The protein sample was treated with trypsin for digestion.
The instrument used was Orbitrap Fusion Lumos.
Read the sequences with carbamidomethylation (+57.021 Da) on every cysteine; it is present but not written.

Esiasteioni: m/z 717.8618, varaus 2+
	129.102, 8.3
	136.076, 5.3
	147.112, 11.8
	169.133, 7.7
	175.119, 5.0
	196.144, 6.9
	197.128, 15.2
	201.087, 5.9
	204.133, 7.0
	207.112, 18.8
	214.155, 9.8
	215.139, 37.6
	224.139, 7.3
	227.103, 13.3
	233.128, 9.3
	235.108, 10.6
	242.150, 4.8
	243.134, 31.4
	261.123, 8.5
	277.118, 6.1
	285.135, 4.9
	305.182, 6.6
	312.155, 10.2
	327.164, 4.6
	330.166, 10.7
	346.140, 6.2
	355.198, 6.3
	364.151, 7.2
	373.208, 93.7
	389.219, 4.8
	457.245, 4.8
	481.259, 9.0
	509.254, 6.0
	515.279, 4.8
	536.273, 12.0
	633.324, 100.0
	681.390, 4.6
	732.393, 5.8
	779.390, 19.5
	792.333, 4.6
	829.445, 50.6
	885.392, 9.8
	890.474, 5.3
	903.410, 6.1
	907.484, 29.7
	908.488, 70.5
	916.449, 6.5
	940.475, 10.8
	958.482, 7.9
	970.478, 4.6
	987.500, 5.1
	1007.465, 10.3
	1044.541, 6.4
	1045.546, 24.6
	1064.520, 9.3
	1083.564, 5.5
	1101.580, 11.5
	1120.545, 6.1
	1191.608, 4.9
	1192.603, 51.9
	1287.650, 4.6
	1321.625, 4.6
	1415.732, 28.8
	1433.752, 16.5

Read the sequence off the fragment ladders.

Precursor m/z = 717.8618, charge = 2+, neutral mass = 1433.709 Da.

Start at 19.018 (water plus a proton) and follow the y series from the C-terminus:
y1 147.112: +128.094 = K
y3 373.208: +226.096 = a mass that would fit E + P
y4 536.273: +163.065 = Y
y5 633.324: +97.051 = P
y6 732.393: +99.069 = V
y7 829.445: +97.052 = P
y8 958.482: +129.037 = E
y? 1321.625: +363.143 = residues not identified by this step
Step from the final y ion to the whole peptide (MH+): 113.09 = L/I

Stepping through the b ions from the N-terminus, beginning from a proton (1.007):
b2 243.134: +242.127 = a mass that would fit E + L/I, or K + N
b3 330.166: +87.032 = S

b 243.134 plus y 1321.625 differs from the neutral mass plus two protons by 129.04 = E
b 330.166 plus y 958.482 differs from the neutral mass plus two protons by 147.08 = F

From these steps alone: LESFEPVPY<226.096>K. Mass does not tell L from I, so L stands for either.

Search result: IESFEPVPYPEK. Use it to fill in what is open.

PE weighs 226.095, for the gap of 226.096.
Its calculated mass is 1433.708 Da, and the precursor gives 1433.709.

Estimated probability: 99%
Peak identities: 633.324 = y(5); 373.208 = y(3); 829.445 = y(7); 215.139 = a(2); 243.134 = b(2); 207.112 = SF-CO internal; 197.128 = PV internal; 227.103 = EP internal; 536.273 = y(4); 147.112 = y(1); 940.475 = y(8)-H2O; 330.166 = b(3); 235.108 = SF internal; 312.155 = b(3)-H2O; 233.128 = PY-CO internal; 261.123 = PY internal; 129.102 = y(1)-H2O; 958.482 = y(8); 169.133 = PV-CO internal; 364.151 = ESF internal; 355.198 = y(3)-H2O; 346.140 = ESF-H2O internal; 277.118 = FE internal; 732.393 = y(6); 136.076 = Y immonium; 457.245 = PVPY internal; 1321.625 = y(11)